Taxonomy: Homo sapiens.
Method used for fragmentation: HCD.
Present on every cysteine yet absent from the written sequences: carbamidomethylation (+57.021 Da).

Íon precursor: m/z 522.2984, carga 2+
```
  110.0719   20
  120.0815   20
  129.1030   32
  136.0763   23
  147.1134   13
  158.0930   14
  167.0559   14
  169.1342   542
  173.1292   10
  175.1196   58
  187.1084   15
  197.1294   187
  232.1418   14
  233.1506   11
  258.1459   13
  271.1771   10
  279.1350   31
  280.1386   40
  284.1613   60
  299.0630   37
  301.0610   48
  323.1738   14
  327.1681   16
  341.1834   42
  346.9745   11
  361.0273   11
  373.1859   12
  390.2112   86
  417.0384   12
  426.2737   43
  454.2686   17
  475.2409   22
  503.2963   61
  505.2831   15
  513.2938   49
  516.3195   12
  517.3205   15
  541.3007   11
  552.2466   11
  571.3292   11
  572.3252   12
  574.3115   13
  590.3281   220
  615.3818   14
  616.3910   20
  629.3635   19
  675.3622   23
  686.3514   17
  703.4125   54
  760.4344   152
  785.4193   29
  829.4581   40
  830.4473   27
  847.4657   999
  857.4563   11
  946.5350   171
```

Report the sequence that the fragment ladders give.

Taking the precursor at m/z 522.2984 with its charge of 2+, we get a neutral mass of 1042.582 Da.

Series: y; read from: C-terminus; start: water plus a proton (19.018):
y1 175.1196: +156.1018 = R
y2 232.1418: +57.0222 = G
y4 390.2112: +158.0694 = tentatively A + S, or G + T, order unknown
y5 503.2963: +113.0851 = L/I
y6 590.3281: +87.0318 = S
y7 703.4125: +113.0844 = L/I
y8 760.4344: +57.0219 = G
y9 847.4657: +87.0313 = S
y10 946.5350: +99.0693 = V
Beyond the last y ion, up to the whole peptide (MH+): 97.05 = P

b fragments, read from the N-terminus, starting with one proton (1.007):
b2 197.1294: +196.1221 = tentatively P + V, order unknown
b3 284.1613: +87.0319 = S
b4 341.1834: +57.0221 = G
b5 454.2686: +113.0852 = L/I
b6 541.3007: +87.0321 = S

Sequence with mass gaps: PVSGLSL<158.0694>GR. Leu and Ile weigh the same, so both are written L.

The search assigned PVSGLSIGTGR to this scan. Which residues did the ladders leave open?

The gap of 158.0694 is GT, calculated 158.069.
Peptide mass: 1042.577 Da (calculated).

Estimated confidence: near certain, 99%
Labelled peaks: y1-NH3 (158.0930); a2 (169.1342); y1 (175.1196); int VS (187.1084); b2 (197.1294); y2 (232.1418); int SGL (258.1459); b3 (284.1613); b4-H2O (323.1738); b4 (341.1834); y4-NH3 (373.1859); y4 (390.2112); a5 (426.2737); b5 (454.2686); y5 (503.2963); parent-H2O²⁺ (513.2938); b6 (541.3007); y6 (590.3281); y7 (703.4125); y8 (760.4344); y9-H2O (829.4581); y9-NH3 (830.4473); y9 (847.4657); y10 (946.5350)